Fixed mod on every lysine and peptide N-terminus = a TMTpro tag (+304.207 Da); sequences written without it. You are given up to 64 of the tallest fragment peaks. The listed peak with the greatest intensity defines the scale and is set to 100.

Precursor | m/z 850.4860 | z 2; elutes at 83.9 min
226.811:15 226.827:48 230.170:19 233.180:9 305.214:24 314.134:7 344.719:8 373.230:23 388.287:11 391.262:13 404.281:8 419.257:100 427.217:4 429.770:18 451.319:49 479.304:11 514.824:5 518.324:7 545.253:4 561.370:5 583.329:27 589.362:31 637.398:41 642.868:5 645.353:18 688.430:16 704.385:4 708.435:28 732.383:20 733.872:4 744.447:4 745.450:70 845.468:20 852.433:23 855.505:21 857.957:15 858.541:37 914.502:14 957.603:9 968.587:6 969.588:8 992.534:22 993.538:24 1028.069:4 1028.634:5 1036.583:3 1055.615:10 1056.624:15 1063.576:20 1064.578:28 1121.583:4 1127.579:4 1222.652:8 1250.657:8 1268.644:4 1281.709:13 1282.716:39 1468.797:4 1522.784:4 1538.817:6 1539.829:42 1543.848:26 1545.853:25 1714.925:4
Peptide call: NPESLFAWK - high, 99%
Formula: C68[13C]14H124N14[15N]4O20; Calculated mass: 1698.9590 Da; Precursor error: -0.9 ppm; Stretches of unproven order: P2-E3
Peak assignments:
419.257 b1
451.319 y1
637.398 y2
708.435 y3
993.538 b6 isotope
305.214 intact tag
992.534 b6
855.505 y4
1063.576 b7
845.468 b5
732.383 b4
645.353 b3
1281.709 y8
391.262 a1
1055.615 y6
314.134 int(PES)
968.587 y5
427.217 int(PESL)
704.385 a4

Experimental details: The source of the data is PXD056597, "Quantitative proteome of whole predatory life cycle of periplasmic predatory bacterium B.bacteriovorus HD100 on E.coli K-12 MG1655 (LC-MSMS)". The material is from Bdellovibrio bacteriovorus HD100. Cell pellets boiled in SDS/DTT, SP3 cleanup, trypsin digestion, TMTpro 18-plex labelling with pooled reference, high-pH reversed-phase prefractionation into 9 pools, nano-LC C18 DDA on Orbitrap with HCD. Conditions of this sample: strain: HD100 and K-12 MG1655; material: cell pellet; genotype: wild type; medium: Ca/HEPES buffer. The digesting enzyme was trypsin. Mass spectrometer: Orbitrap Fusion Lumos.